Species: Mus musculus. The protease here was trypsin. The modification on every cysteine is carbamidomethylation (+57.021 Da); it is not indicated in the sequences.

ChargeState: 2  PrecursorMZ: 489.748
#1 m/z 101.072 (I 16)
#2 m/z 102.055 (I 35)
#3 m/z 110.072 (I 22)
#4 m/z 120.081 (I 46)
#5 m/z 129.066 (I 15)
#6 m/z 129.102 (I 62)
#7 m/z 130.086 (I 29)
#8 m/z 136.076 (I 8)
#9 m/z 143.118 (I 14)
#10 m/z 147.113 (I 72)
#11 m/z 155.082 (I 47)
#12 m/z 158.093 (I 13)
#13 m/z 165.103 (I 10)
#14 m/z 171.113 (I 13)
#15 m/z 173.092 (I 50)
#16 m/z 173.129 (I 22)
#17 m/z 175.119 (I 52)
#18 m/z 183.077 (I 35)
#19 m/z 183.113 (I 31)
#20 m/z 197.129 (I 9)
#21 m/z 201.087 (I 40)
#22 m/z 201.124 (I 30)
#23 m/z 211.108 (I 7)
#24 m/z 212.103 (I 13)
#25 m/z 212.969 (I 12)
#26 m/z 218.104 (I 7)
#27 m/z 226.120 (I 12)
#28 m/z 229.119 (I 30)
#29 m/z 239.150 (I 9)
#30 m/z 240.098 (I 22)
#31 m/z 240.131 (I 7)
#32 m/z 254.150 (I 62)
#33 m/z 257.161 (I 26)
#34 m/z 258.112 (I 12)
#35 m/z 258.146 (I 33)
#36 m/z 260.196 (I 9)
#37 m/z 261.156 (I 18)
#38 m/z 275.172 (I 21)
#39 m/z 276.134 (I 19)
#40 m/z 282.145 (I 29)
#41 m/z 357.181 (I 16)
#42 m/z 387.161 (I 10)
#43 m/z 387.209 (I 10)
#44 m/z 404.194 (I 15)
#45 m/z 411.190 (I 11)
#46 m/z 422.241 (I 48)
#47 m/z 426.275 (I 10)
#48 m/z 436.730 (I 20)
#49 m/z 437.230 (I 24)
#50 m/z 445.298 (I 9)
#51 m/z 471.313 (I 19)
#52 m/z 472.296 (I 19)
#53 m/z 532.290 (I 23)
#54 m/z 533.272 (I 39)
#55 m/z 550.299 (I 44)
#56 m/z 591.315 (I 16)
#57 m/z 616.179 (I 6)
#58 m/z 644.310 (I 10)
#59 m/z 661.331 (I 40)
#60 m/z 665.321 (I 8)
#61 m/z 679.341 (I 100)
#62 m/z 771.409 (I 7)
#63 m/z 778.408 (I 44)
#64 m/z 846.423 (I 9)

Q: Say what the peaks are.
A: 147.113 (y1); 275.172 (y2); 422.241 (y3); 550.299 (y4); 679.341 (y5); 778.408 (y6); 201.087 (b2); 129.102 (y1-H2O); 130.086 (y1-NH3); 257.161 (y2-H2O); 258.146 (y2-NH3); 532.290 (y4-H2O); 533.272 (y4-NH3); 661.331 (y5-H2O); 183.077 (b2-H2O); 282.145 (b3-H2O); 411.190 (b4-H2O); 102.055 (a1); 173.092 (a2); 143.118 (int AV-CO); 171.113 (int AV); 201.124 (int VE-CO); 211.108 (int VE-H2O); 229.119 (int VE); 276.134 (int QF); 404.194 (int QFQ); 101.072 (imm(Q)); 120.081 (imm(F))

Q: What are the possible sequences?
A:
  EAVEQFQK	very strong, 99%

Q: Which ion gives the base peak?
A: m/z 679.341 is y5: the last 5 residues (EQFQK), charge 1+.

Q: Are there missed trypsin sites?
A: No missed sites.

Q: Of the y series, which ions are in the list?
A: y1, y2, y3, y4, y5 and y6.

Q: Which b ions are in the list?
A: b2.